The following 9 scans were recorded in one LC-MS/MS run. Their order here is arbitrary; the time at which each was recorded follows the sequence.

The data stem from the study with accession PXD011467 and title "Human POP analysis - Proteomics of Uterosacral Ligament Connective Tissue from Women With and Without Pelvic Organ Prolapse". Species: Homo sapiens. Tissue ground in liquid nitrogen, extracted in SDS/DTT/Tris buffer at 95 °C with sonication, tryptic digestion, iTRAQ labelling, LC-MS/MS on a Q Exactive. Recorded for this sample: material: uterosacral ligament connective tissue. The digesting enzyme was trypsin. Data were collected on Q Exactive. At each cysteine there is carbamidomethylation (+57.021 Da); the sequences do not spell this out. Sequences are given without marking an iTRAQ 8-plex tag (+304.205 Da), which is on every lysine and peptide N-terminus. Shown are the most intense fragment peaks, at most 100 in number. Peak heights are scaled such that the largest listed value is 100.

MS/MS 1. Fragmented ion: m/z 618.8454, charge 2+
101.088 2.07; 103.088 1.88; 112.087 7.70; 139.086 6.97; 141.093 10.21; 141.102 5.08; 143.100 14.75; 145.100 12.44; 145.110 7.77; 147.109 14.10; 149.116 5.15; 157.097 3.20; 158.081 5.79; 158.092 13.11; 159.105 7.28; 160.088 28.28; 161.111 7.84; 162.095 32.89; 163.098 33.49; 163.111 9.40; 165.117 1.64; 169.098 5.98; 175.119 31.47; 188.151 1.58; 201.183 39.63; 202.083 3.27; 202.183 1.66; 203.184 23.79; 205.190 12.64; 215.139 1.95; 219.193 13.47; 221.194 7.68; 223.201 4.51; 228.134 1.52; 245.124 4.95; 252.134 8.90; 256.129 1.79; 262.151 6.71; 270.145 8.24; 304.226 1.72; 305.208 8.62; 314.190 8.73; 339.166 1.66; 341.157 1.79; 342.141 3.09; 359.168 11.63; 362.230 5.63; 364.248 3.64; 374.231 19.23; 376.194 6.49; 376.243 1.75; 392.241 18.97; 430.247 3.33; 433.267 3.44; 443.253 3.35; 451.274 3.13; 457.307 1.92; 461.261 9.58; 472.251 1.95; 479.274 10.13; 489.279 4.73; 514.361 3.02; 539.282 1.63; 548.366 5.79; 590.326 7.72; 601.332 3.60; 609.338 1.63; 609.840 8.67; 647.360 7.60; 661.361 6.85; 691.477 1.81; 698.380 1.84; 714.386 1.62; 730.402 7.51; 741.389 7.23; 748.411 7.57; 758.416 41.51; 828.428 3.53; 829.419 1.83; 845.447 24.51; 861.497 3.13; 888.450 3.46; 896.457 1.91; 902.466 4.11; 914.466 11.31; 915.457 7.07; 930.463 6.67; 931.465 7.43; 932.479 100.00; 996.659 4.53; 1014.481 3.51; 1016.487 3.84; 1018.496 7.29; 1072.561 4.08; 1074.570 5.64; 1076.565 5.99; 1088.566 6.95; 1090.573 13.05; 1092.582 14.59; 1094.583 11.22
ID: SSPATLNSR
How sure: 0.99
Alternative assignments: none found
Marked peaks: 758.416 y7, 175.119 y1, 845.447 y8, 392.241 b1, 158.092 y1-NH3, 359.168 y3-NH3, 479.274 b2, 461.261 b2-H2O, 252.134 internal PAT-H2O, 609.840 precursor-H2O^2+, 270.145 internal PAT, 590.326 y5, 112.087 immonium R-NH3, 647.360 b4, 748.411 b5, 730.402 b5-H2O, 741.389 y7-NH3, 661.361 y6, 262.151 y2, 376.194 y3, 245.124 y2-NH3, 489.279 y4, 364.248 a1, 828.428 y8-NH3, 861.497 b6, 451.274 a2, 472.251 y4-NH3, 256.129 internal SPA
Eluted at 14.3 min

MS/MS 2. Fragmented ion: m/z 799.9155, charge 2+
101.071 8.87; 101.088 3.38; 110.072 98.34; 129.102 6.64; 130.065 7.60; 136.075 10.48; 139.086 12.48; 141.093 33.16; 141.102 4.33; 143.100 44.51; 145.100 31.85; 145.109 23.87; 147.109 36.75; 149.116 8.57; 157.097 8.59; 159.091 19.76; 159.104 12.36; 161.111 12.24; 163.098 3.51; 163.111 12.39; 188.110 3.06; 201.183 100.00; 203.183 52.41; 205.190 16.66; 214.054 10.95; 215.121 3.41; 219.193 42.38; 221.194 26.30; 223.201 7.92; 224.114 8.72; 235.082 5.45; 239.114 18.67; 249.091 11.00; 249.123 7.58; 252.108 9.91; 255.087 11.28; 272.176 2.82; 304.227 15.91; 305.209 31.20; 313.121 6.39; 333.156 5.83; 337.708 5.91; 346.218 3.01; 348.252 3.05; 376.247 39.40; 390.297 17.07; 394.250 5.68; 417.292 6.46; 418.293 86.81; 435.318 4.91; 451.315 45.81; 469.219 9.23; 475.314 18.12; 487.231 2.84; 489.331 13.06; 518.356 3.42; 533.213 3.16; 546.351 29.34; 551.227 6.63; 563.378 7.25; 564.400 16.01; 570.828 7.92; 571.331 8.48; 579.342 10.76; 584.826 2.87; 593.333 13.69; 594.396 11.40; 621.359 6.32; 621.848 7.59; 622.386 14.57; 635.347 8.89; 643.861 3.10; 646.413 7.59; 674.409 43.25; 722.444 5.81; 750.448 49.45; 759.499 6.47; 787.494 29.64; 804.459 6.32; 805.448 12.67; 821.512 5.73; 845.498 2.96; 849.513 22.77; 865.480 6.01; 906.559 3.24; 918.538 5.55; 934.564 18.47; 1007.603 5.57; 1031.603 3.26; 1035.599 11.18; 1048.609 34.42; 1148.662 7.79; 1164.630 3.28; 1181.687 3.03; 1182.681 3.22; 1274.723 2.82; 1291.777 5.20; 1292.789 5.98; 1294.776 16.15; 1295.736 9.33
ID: LQQLFNHTM[+15.9949]F
How sure: 0.99
Alternative assignments: none found
Marked peaks: 110.072 immonium H, 418.293 b1, 674.409 b3, 1048.609 b6, 305.209 whole tag, 787.494 b4, 546.351 b2, 934.564 b5, 390.297 a1, 593.333 b7^2+, 635.347 b8-NH3^2+, 101.071 immonium Q, 646.413 a3, 249.123 y2-CH4SO, 551.227 y4, 759.499 a4, 313.121 y2, 518.356 a2, 533.213 y4-H2O, 643.861 b8^2+, 584.826 b7-NH3^2+, 487.231 y4-CH4SO
Eluted at 69.9 min

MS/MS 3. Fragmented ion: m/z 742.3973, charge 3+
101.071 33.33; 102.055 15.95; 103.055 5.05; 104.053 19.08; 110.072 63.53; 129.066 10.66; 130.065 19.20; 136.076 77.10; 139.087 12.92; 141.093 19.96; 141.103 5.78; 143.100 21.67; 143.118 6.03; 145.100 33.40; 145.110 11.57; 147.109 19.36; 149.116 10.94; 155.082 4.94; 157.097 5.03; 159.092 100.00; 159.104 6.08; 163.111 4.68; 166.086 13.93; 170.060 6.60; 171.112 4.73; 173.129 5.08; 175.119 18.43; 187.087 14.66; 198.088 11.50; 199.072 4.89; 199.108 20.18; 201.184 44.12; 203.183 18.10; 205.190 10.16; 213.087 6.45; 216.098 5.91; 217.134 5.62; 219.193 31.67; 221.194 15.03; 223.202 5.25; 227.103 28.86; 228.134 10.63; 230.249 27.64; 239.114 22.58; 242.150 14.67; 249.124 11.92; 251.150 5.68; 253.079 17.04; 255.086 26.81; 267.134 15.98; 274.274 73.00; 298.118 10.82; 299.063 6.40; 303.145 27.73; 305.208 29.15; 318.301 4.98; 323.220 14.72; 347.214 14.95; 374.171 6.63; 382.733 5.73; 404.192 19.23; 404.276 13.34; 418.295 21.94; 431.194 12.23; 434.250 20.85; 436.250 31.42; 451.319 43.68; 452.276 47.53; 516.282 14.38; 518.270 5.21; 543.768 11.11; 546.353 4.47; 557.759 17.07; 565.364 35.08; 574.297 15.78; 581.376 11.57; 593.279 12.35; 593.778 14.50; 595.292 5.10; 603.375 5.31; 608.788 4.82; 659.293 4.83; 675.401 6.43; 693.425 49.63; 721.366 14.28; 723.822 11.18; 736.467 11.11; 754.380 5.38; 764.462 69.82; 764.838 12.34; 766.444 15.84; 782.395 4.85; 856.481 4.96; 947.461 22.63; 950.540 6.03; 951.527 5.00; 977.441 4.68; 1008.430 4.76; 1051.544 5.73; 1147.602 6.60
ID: FIQAWQSLPEFGITHF
How sure: 0.99
Alternative assignments: none found
Marked peaks: 159.092 immonium W, 764.462 b4, 110.072 immonium H, 693.425 b3, 452.276 b1, 565.364 b2, 101.071 immonium Q, 303.145 y2, 947.461 y8, 404.192 y3, 102.055 immonium E, 574.297 y5, 721.366 y6, 166.086 y1, 431.194 internal PEFG, 736.467 a4, 374.171 internal PEF, 950.540 b5
Eluted at 100.3 min

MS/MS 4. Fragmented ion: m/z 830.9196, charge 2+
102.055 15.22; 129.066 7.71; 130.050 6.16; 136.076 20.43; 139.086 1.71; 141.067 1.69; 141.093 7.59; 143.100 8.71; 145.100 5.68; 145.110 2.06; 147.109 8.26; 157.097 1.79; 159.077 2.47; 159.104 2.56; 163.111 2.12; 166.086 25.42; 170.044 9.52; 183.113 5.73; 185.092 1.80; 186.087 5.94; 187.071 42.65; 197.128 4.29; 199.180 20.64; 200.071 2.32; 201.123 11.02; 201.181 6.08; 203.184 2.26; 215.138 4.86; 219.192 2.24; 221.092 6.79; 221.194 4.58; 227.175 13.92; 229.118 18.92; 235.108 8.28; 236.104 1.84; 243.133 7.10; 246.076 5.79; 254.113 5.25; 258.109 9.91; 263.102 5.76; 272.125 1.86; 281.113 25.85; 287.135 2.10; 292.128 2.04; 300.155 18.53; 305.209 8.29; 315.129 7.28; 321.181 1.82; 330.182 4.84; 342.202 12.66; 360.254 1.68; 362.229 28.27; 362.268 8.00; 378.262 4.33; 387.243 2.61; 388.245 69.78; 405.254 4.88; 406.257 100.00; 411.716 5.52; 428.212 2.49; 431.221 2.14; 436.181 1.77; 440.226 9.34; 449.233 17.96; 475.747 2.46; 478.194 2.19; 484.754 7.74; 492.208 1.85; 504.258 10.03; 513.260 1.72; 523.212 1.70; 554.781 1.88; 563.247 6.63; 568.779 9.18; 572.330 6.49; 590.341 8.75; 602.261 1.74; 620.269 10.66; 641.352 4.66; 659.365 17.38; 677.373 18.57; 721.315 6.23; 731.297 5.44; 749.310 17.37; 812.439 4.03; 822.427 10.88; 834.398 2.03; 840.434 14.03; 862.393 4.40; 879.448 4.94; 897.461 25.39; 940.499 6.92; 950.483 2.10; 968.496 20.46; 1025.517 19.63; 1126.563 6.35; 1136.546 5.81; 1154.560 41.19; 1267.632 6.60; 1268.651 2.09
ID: TPSSYGAGELLDF
How sure: 0.99
Alternative assignments: none found
Marked peaks: 406.257 b1, 1154.560 b9, 281.113 y2, 166.086 y1, 897.461 b6, 968.496 b7, 136.076 immonium Y, 1025.517 b8, 677.373 b4, 300.155 internal GEL, 659.365 b4-H2O, 102.055 immonium E, 840.434 b5, 342.202 internal LLD, 822.427 b5-H2O, 258.109 internal AGE, 590.341 b3, 305.209 whole tag, 315.129 internal GAGE, 940.499 a7, 563.247 internal PSSYGA, 1267.632 b10, 572.330 b3-H2O, 1126.563 a9, 186.087 internal GAG, 1136.546 b9-H2O, 263.102 y2-H2O, 254.113 internal PSS-H2O, 879.448 b6-H2O, 378.262 a1, 812.439 a5, 950.483 b7-H2O, 292.128 internal YGA, 272.125 internal PSS, 492.208 internal PSSYG
Eluted at 77.0 min

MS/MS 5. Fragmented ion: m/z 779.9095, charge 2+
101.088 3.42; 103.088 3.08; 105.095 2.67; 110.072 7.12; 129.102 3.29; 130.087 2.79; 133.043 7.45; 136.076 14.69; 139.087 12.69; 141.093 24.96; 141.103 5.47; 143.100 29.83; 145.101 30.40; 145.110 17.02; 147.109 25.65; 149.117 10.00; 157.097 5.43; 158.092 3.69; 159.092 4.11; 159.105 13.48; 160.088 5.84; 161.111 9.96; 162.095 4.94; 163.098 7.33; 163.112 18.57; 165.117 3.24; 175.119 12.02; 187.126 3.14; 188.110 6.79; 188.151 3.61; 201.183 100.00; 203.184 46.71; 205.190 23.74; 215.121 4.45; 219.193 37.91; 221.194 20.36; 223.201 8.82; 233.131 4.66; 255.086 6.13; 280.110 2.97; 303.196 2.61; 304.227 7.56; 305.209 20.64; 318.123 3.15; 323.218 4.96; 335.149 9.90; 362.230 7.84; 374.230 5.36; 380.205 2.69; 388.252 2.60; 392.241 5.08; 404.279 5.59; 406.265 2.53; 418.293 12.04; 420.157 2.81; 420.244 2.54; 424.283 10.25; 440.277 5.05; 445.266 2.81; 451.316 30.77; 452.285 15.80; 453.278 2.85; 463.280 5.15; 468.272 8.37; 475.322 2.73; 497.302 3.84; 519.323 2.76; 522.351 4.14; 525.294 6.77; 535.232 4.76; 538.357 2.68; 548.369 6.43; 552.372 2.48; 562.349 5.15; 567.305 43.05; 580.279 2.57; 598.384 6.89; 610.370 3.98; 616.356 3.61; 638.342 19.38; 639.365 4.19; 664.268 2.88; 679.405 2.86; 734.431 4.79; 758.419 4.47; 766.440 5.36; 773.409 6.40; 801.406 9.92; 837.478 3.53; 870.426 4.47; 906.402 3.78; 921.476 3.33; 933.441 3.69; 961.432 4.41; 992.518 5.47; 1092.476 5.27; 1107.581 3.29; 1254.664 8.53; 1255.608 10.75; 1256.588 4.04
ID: FDAYCFK
How sure: 0.99
Alternative assignments: none found
Marked peaks: 567.305 b2, 451.316 y1, 305.209 whole tag, 638.342 b3, 136.076 immonium Y, 424.283 a1, 801.406 b4, 133.043 immonium C(cam), 598.384 y2, 773.409 a4, 992.518 y5, 758.419 y3, 961.432 b5, 933.441 a5, 921.476 y4
Eluted at 46.7 min

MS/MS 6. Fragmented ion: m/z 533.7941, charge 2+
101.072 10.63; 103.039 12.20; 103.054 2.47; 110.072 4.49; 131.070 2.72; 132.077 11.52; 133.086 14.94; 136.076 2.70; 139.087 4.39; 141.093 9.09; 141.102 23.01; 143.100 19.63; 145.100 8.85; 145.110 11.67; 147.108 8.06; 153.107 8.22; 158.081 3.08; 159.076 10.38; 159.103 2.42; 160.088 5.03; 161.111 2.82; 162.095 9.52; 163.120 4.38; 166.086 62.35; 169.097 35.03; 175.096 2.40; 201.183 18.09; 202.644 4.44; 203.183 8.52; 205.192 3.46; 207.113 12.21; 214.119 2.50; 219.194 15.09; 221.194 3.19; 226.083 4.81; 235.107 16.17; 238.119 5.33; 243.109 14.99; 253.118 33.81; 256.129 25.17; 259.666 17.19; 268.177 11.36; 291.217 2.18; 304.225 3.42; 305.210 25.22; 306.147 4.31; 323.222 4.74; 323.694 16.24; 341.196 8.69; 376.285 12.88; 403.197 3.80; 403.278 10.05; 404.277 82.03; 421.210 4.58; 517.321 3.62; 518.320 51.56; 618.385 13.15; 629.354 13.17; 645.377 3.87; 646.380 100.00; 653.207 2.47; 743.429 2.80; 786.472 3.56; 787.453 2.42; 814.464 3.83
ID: VNQPASF
How sure: 0.98
Alternative assignments: none found
Marked peaks: 646.380 b3, 404.277 b1, 166.086 y1, 518.320 b2, 169.097 internal PA, 253.118 y2, 305.210 whole tag, 256.129 internal PAS, 141.102 internal PA-CO, 235.107 y2-H2O, 243.109 internal NQ, 629.354 b3-NH3, 618.385 a3, 376.285 a1, 101.072 immonium Q, 159.076 internal AS, 238.119 internal PAS-H2O, 421.210 y4, 306.147 y3-H2O, 814.464 b5, 403.197 y4-H2O, 786.472 a5, 743.429 b4
Eluted at 46.5 min

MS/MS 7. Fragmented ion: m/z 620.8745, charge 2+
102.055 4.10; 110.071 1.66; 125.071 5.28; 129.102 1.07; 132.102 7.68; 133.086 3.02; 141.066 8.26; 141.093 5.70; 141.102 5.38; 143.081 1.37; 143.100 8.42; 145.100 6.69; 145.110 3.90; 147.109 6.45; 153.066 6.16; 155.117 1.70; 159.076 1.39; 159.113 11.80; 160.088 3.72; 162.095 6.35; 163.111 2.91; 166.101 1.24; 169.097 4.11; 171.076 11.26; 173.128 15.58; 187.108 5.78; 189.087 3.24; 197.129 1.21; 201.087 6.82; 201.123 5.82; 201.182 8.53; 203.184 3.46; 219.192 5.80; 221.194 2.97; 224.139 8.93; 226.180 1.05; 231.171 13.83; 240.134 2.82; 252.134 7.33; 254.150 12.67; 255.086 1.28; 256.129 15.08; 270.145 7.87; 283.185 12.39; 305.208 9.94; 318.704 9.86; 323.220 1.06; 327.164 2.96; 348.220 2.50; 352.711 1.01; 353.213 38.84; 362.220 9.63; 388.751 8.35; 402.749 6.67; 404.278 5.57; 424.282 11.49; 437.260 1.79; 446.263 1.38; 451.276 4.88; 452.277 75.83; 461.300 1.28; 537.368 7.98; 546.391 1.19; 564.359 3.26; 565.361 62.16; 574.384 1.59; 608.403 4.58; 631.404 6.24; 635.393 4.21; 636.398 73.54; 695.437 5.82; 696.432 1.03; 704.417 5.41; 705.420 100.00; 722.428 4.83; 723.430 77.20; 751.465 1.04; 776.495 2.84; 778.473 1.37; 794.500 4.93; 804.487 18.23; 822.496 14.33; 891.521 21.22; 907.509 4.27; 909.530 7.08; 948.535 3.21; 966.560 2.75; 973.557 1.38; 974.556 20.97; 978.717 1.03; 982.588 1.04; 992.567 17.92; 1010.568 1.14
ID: FLASVSTVL
How sure: 0.99
Alternative assignments: none found
Marked peaks: 705.420 b4-H2O, 723.430 b4, 452.277 b1, 636.398 b3, 565.361 b2, 891.521 b6-H2O, 804.487 b5-H2O, 992.567 b7-H2O, 173.128 internal TV-CO, 822.496 b5, 231.171 y2, 159.113 internal SV-CO, 424.282 a1, 171.076 internal ST-H2O, 305.208 whole tag, 141.066 internal AS-H2O, 537.368 a2, 132.102 y1, 909.530 b6, 201.123 internal TV, 695.437 a4, 187.108 internal SV, 794.500 a5, 608.403 a3, 169.097 internal SV-H2O, 189.087 internal ST, 159.076 internal AS, 1010.568 b7, 982.588 a7
Eluted at 99.6 min

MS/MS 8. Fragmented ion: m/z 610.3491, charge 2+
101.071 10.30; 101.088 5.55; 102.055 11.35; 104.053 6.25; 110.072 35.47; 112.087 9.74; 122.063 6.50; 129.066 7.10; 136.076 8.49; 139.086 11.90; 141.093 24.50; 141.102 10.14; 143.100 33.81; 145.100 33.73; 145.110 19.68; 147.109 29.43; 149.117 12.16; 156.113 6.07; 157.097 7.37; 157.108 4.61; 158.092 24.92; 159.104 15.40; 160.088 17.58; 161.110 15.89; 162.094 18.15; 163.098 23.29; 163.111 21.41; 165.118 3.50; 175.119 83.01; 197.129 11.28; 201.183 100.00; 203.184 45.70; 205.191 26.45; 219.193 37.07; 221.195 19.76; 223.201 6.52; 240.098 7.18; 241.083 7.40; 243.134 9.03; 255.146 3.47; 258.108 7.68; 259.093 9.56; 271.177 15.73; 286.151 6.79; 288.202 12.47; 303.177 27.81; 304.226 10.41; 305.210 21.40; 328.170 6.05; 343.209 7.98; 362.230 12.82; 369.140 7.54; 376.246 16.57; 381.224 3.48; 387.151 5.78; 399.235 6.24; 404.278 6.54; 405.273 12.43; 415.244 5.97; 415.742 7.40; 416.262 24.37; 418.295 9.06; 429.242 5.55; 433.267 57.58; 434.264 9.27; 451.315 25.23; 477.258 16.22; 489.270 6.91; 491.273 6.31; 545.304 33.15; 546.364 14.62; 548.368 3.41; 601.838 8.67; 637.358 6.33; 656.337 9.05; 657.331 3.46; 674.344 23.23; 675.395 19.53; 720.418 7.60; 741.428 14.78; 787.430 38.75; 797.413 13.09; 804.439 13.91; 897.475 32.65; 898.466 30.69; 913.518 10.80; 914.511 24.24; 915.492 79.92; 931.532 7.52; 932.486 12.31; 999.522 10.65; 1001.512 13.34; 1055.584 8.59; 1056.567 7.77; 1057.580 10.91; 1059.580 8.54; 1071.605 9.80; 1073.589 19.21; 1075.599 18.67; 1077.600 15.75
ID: QLEEQLR
How sure: 0.99
Alternative assignments: none found
Marked peaks: 175.119 y1, 433.267 b1, 787.430 y6, 545.304 y4, 158.092 y1-NH3, 416.262 y3, 674.344 y5, 305.210 whole tag, 675.395 b3, 271.177 y2-NH3, 804.439 b4, 288.202 y2, 405.273 a1, 932.486 b5, 102.055 immonium E, 101.071 immonium Q, 112.087 immonium R-NH3, 656.337 y5-H2O, 601.838 precursor-NH3^2+, 369.140 internal EEQ-H2O, 399.235 y3-NH3, 387.151 internal EEQ, 157.108 y1-H2O
Eluted at 28.3 min

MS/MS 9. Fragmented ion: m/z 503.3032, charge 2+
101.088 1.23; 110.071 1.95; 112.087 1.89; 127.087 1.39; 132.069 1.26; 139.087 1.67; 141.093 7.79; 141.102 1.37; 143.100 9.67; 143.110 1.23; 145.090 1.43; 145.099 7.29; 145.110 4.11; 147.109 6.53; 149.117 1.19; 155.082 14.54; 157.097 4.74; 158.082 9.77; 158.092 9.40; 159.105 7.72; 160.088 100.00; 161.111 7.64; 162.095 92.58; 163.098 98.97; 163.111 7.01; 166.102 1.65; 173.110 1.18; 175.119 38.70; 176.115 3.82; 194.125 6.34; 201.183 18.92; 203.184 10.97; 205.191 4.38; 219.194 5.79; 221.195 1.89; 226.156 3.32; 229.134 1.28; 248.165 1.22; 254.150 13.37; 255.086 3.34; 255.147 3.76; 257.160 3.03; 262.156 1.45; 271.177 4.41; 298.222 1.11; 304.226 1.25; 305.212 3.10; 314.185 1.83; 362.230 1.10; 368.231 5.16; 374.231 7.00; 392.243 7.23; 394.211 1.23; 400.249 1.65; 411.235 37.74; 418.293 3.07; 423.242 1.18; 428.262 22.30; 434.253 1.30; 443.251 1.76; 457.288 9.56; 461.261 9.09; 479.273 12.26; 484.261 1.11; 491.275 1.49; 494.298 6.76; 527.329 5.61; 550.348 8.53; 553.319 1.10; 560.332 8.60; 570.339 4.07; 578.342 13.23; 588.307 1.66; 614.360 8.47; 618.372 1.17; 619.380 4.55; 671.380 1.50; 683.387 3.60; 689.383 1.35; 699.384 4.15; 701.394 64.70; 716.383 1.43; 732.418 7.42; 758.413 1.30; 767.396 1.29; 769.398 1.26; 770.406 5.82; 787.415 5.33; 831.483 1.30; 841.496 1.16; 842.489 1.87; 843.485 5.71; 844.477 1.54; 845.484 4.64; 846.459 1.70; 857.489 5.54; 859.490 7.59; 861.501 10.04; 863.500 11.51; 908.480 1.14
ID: SSVPGVR
How sure: 0.95
Alternative assignments: none found
Marked peaks: 175.119 y1, 411.235 y4-NH3, 428.262 y4, 254.150 internal VPG, 578.342 b3, 479.273 b2, 158.092 y1-NH3, 461.261 b2-H2O, 560.332 b3-H2O, 550.348 a3, 614.360 y6, 732.418 b5, 392.243 b1, 494.298 precursor-H2O^2+, 527.329 y5, 305.212 whole tag, 257.160 y2-NH3, 112.087 immonium R-NH3, 314.185 y3-NH3, 831.483 b6
Eluted at 20.0 min